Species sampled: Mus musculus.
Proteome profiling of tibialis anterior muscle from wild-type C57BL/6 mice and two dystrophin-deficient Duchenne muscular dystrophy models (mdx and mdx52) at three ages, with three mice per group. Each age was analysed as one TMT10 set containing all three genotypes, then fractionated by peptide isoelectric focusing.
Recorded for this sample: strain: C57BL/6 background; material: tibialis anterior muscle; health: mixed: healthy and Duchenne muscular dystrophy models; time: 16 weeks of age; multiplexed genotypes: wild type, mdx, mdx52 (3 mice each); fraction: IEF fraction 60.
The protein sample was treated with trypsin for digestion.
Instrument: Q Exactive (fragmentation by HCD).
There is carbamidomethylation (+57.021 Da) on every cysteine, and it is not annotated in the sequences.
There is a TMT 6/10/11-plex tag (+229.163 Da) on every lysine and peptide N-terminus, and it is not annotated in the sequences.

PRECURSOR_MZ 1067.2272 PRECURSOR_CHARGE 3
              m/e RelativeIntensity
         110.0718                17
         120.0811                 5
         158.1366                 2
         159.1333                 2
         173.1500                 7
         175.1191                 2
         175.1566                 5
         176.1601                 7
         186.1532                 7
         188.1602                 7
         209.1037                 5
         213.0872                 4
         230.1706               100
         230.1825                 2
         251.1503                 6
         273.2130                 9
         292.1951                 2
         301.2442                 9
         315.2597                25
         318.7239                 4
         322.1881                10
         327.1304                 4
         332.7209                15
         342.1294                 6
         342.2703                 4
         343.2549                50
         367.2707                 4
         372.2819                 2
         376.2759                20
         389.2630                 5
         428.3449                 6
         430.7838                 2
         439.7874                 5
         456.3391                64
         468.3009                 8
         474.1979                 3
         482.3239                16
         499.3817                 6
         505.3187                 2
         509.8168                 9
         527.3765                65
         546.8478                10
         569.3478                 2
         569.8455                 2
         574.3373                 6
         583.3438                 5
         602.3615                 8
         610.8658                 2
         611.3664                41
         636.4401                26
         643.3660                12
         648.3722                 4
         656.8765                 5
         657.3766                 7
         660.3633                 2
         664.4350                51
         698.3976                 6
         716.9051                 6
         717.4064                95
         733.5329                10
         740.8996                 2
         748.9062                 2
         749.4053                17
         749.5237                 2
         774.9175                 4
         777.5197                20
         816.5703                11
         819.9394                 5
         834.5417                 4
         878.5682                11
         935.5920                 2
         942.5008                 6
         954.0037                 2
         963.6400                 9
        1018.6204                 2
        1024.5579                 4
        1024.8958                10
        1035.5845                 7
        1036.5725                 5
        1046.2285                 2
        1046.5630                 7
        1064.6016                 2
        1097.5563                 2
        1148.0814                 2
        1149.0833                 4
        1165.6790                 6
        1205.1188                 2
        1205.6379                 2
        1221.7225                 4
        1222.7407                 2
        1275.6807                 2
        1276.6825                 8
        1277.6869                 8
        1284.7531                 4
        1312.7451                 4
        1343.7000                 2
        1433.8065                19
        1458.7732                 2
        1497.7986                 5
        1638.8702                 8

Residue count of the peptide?
21 amino acid residues.

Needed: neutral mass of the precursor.
3198.660 Da. Working: subtract the proton mass 1.00728 from the m/z, then multiply by 3.

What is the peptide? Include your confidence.
ILAHLTGTEFM(ox)QDPDEEFM(ox)KK
P(correct): 0.99
Other possibilities: none close

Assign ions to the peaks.
230.17 whole tag
717.41 y8-CH4SO²⁺
527.38 b3
456.34 b2
664.44 b4
343.25 b1
611.37 y6-CH4SO²⁺
636.44 a4
315.26 a1
376.28 y1
777.52 b5
1433.81 y8-CH4SO
749.41 y8²⁺
110.07 immonium H
332.72 b4²⁺
643.37 y6²⁺
816.57 y3-CH4SO
878.57 b6
322.19 int. LAH
733.53 y2
963.64 y4-CH4SO
509.82 b8-H2O²⁺
468.30 b7²⁺
1638.87 b13-CH4SO
657.38 b10²⁺ iso1
574.34 b9-H2O²⁺
499.38 a3
251.15 int. HL
1165.68 b9
428.34 a2
342.13 int. PDE
439.79 b6²⁺
1497.80 y8
583.34 b9²⁺
656.88 b10²⁺
209.10 int. AH
120.08 immonium F
389.26 b5²⁺
367.27 y2²⁺
1221.72 y6-CH4SO
1312.75 b10
213.09 int. DP
1284.75 a10
740.90 y8-NH3²⁺
935.59 b7
749.52 a5
430.78 b6-H2O²⁺
1018.62 b8-H2O